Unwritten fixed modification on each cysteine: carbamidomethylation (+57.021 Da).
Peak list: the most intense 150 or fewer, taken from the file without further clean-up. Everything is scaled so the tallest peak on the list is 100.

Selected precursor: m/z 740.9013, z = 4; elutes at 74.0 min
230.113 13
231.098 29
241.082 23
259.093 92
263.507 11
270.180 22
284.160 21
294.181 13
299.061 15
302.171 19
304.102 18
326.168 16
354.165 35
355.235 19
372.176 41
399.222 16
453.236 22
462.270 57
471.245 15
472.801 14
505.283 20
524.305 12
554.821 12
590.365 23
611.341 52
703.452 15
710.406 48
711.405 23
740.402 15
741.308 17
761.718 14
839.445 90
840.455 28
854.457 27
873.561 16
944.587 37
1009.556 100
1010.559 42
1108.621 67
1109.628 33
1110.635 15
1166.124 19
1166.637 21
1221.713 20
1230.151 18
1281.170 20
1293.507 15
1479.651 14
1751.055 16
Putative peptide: SITVTQDEGIRPSTTMEGLAK(ac)LKPAFK
Reliability: 90%
Mods: acetylation on K21
Calculated monoisotopic mass: 2959.5689 Da
Intensity explained: 25%
Backbone bonds with an ion: 10 of 26
Fragment assignments: {"284.160": "b3-H2O", "294.181": "y2", "302.171": "b3", "355.235": "internal-LAK(ac)", "462.270": "y4", "472.801": "y8(2+)", "590.365": "y5", "703.452": "y6", "873.561": "y7", "944.587": "y8", "1108.621": "y20(2+)", "1166.124": "y21(2+)", "1230.151": "y22(2+)"}

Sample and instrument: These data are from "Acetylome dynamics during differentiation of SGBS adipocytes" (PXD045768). Derived from Homo sapiens. Recorded for this sample: strain: SGBS; material: differentiating adipocytes (cells); treatment: adipogenic differentiation; extract: acetyl-lysine immunoaffinity enriched peptides. Proteins were proteolysed with trypsin. Instrument used: Q Exactive HF.